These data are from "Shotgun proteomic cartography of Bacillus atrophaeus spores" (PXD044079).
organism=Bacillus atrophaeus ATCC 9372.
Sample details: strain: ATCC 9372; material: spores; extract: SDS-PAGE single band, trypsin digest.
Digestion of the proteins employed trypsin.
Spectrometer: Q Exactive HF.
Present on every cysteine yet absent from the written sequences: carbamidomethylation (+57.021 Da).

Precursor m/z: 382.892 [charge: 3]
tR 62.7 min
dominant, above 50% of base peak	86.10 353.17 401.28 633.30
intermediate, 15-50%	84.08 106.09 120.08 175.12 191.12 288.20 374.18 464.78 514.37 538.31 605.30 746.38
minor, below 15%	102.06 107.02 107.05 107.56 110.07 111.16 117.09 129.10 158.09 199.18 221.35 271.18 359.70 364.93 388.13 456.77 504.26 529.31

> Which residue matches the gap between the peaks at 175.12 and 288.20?
They sit 113.08 apart, and that matches leucine or isoleucine (L/I) (residue mass 113.08).

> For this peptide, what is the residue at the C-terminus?
Arginine [R].

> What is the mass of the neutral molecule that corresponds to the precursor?
1145.654 Da, i.e. (m/z − 1.00728) × 3.

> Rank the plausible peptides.
AFREEILIR
Certainty: 0.99
Next best: none close

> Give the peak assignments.
86.10 imm L/I; 401.28 y3; 633.30 b5; 175.12 y1; 288.20 y2; 538.31 y8 2+; 120.08 imm F; 464.78 y7 2+; 605.30 a5; 191.12 a2; 514.37 y4; 746.38 b6; 529.31 y8-H2O 2+; 271.18 y2-NH3; 504.26 b4; 102.06 imm E; 158.09 y1-NH3

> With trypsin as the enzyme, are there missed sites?
The chain stayed uncut after R3, which makes 1.